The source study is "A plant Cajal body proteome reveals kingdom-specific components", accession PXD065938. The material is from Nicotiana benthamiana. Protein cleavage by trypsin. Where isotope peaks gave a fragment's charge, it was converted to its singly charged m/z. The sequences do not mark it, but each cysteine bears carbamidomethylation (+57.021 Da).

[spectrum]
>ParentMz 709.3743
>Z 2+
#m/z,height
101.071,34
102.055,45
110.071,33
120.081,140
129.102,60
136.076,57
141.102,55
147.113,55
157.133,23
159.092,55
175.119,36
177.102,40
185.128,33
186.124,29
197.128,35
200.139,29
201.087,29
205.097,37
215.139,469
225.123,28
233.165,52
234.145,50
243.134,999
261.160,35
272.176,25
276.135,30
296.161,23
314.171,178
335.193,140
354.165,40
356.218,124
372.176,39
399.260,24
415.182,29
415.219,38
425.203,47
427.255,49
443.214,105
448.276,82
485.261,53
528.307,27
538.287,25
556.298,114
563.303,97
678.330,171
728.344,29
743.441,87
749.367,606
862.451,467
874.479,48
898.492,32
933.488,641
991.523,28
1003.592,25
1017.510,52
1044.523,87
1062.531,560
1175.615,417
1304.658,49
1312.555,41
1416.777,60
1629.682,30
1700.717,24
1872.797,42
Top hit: LEIQ[+0.9840]AIADDITSK
Conf.: 99%
Theoretical neutral mass: 1416.7348 Da; Precursor error: -0.5 ppm; Neutral mass: 1416.734 Da
Fragment assignments: E immonium 102.055; y1-H2O 129.102; y1 147.113; int(AI-CO) 157.133; int(AI) 185.128; int(Q[+0.9840]A) 201.087; a2 215.139; b2-H2O 225.123; y2 234.145; b2 243.134; int(IQ[+0.9840]A) 314.171; y3 335.193; int(EIQ[+0.9840]-H2O) 354.165; b3 356.218; int(EIQ[+0.9840]) 372.176; int(IADD) 415.182; int(IQ[+0.9840]AI) 427.255; int(EIQ[+0.9840]A) 443.214; y4 448.276; b4 485.261; a5 528.307; b5-H2O 538.287; b5 556.298; y5 563.303; y6 678.330; y7 749.367; y8 862.451; y9 933.488; y10-H2O 1044.523; y10 1062.531; y11 1175.615; y12 1304.658